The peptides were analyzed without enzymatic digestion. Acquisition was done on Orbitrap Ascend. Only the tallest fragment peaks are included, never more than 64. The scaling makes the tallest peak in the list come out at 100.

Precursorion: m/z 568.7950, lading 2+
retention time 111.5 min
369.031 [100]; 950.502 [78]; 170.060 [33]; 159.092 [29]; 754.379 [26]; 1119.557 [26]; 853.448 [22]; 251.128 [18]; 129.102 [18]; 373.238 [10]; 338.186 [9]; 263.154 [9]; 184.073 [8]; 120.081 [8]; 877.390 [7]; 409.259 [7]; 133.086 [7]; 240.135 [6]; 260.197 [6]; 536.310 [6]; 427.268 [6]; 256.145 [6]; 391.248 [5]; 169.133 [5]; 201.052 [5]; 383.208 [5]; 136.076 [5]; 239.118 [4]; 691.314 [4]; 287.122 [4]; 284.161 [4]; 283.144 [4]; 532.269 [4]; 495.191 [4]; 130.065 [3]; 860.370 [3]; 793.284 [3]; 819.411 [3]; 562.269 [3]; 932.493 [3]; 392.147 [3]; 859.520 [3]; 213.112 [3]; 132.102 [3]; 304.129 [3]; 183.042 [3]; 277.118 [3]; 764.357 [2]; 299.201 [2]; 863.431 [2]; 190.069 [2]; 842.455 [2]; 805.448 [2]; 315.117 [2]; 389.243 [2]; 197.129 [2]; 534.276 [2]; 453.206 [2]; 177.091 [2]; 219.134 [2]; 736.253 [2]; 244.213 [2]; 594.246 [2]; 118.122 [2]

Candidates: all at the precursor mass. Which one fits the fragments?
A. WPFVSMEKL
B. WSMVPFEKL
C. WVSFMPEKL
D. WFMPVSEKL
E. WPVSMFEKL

E: WPVSMFEKL. Tally of matched b and y ions: 6 for A, 6 for B, 5 for C, 5 for D and 9 for E.

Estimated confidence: 99%
What each peak is: y1 +L = 132.102, y2 +K = 260.197, y3 +E = 389.243, y4 +F = 536.310, y6 +SM = 754.379, y7 +V = 853.448, y8 +P = 950.502, b3 +WPV = 383.208, b7 = 877.390, y8-18 = 932.493, a2 = 256.145, int. PVS = 284.161, int. SMFE = 495.191, int. PVSMF = 562.269, int. PVSMFE = 691.314, imm F = 120.081, imm W = 159.092